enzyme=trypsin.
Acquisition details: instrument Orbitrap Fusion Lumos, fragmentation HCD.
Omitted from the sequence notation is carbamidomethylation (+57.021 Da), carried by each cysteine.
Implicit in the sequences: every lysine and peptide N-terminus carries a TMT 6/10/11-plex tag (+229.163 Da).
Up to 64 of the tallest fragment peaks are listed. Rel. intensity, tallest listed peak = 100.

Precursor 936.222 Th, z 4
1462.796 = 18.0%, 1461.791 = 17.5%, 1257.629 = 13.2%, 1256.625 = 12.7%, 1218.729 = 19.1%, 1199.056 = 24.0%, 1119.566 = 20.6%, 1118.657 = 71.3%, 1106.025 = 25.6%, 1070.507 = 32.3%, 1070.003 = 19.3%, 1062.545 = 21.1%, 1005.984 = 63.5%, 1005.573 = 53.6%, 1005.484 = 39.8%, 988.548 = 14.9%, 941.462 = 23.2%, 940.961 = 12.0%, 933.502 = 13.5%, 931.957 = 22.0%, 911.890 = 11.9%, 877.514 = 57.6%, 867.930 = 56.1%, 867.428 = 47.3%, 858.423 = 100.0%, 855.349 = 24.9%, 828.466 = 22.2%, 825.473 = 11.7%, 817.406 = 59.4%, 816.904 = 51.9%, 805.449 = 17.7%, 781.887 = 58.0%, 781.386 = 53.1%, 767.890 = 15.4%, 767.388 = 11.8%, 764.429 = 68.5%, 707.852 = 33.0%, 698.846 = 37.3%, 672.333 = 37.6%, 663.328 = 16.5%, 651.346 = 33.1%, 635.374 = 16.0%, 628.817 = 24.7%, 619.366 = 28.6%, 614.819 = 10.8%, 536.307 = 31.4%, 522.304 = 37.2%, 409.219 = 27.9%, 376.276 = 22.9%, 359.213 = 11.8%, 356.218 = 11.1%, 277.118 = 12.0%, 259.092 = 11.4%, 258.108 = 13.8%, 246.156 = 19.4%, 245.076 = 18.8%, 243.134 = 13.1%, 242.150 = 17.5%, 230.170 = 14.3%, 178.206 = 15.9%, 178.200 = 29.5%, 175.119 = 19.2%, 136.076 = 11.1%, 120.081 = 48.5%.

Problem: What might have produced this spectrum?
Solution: {"EFLWQEGHSAFATFEEAADEVLQILELYAR": "confident, 99%"}

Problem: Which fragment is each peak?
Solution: 175.119 = y_1; 246.156 = y_2; 409.219 = y_3; 522.304 = y_4; 651.346 = y_5; 764.429 = y_6; 877.514 = y_7; 1005.573 = y_8; 1118.657 = y_9; 1461.791 = y_12; 359.213 = b_1; 619.366 = b_3; 805.449 = b_4; 933.502 = b_5; 1062.545 = b_6; 1119.566 = b_7; 1256.625 = b_8; 628.817 = b_8^2; 672.333 = b_9^2; 707.852 = b_10^2; 781.386 = b_11^2; 816.904 = b_12^2; 867.428 = b_13^2; 940.961 = b_14^2; 1005.484 = b_15^2; 1070.003 = b_16^2; 988.548 = y_8-NH3; 663.328 = b_9-H2O^2; 698.846 = b_10-H2O^2; 858.423 = b_13-H2O^2; 931.957 = prec-NH3^4; 242.150 = internal LQ; 243.134 = internal LE; 245.076 = internal DE; 258.108 = internal QE; 259.092 = internal EE; 277.118 = internal FE; 356.218 = internal ILE; 120.081 = imm F; 136.076 = imm Y; 230.170 = tag ion; 781.887 = b_11^2 M+1; 817.406 = b_12^2 M+1; 867.930 = b_13^2 M+1; 941.462 = b_14^2 M+1; 1005.984 = b_15^2 M+1; 1070.507 = b_16^2 M+1; 1257.629 = b_8 M+1; 1462.796 = y_12 M+1

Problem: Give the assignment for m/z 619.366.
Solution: m/z 619.366 is b_3: the first 3 residues (EFL), charge 1+.